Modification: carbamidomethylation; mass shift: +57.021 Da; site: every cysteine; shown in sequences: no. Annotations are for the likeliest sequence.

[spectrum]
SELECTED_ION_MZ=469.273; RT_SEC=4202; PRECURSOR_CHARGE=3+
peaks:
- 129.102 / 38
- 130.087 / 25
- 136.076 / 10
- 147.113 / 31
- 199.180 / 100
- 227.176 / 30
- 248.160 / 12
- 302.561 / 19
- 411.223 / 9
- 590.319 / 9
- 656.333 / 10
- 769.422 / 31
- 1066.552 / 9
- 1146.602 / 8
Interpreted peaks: 147.113 y1 | 248.160 y2 | 411.223 y3 | 1066.552 y9 | 590.319 y10 2+ | 227.176 b2 | 129.102 y1-H2O | 130.087 y1-NH3 | 199.180 a2 | 136.076 immonium Y
Match: ILLGVDRLDYTK
Estimated probability: 90%
Mods: none; Theoretical neutral mass: 1404.7977 Da; Backbone bonds with an ion: 5 of 11; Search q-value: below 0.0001; Neutral mass: 1404.797 Da; Order not shown by the fragments: G4-D9

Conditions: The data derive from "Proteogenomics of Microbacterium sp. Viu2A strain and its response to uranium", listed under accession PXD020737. Sample: Microbacterium sp. Sample conditions: strain: Viu2A. Protein digestion was performed with trypsin. The measurements were made on Q Exactive HF.